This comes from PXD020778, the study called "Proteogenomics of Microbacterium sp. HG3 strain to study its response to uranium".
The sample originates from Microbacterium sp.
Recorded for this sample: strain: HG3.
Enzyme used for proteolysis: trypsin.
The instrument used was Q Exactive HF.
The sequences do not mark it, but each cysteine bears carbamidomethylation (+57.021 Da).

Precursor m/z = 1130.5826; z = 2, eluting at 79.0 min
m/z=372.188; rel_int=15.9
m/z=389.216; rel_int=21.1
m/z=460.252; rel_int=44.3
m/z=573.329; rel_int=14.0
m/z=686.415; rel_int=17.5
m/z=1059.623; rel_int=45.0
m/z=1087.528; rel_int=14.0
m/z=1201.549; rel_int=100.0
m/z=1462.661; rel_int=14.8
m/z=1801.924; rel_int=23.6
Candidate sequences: {"PERQEAVFEDPYILIANQK": "90%"}
Modified residues: none; Error: -1.3 ppm; Intensity explained: 83%; Bond coverage: 5 of 18; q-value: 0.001; Observed mass: 2259.151 Da; Cleavage: one end was not made by the enzyme
Peak assignments:
b10 1201.549
y9 1059.623
y4 460.252
y3 389.216
y6 686.415
y3-NH3 372.188
y5 573.329